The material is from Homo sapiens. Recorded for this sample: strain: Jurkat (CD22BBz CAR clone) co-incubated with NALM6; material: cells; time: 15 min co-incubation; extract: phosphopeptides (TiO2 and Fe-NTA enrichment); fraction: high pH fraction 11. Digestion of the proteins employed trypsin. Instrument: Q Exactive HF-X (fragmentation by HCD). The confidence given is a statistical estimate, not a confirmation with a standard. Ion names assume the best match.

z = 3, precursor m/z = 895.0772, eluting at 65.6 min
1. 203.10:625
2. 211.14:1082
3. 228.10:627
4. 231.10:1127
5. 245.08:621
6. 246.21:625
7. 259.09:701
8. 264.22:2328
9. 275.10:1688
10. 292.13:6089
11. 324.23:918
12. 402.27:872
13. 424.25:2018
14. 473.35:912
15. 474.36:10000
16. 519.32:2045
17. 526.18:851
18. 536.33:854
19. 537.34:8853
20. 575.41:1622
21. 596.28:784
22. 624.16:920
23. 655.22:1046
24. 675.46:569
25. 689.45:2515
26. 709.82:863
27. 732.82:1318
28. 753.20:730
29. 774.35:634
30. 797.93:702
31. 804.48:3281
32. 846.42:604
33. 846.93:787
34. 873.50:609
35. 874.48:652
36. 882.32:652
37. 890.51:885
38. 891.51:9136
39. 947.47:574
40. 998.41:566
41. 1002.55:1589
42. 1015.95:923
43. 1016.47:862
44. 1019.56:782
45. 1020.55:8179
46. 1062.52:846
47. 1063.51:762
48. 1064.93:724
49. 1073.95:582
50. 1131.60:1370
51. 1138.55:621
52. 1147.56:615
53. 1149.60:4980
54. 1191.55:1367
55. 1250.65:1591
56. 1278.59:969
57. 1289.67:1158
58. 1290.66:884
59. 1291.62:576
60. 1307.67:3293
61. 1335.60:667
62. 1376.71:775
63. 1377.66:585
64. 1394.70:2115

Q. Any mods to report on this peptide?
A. Yes. Mods: a SILAC label on K3, phosphorylation on S6 and a SILAC label on K23.

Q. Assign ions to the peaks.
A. y2 +LK[Label:2H(4)] at 264.22, y4 +PL at 474.36, y5 +T at 575.41, y6 +N at 689.45, y7 +D at 804.48, y8 +S at 891.51, y9 +E at 1020.55, y10 +E at 1149.60, y11 +T at 1250.65, y12 +G at 1307.67, y13 +S at 1394.70, y19(2+) at 1073.95, b2 +YQ at 292.13, b3 +K[Label:2H(4)] at 424.25, b4 +L at 537.34, y2-H2O at 246.21, y8-H2O at 873.50, y8-NH3 at 874.48, y9-H2O at 1002.55, y10-H2O at 1131.60, y12-H2O at 1289.67, y13-NH3 at 1377.66, y21-H3PO4(2+) at 1147.56, b2-NH3 at 275.10, b4-H2O at 519.32, b10-H3PO4 at 1191.55, b10-H3PO4(2+) at 596.28, b11-H3PO4 at 1278.59, b12-H3PO4 at 1335.60, TE-CO internal at 203.10, LP internal at 211.14, TE internal at 231.10, DE internal at 245.08, EE internal at 259.09, PLL internal at 324.23, PS[Phospho]DED internal at 624.16, PS[Phospho]DEDE internal at 753.20

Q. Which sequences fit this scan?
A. YQK[Label:2H(4)]LPS[Phospho]DEDESGTEESDNTPLLK[Label:2H(4)] - 0.99

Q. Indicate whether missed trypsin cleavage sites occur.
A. The peptide contains none.

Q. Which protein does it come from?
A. Kinase D-interacting substrate of 220 kDa (KIDINS220, Q9ULH0), residues 1516 to 1538.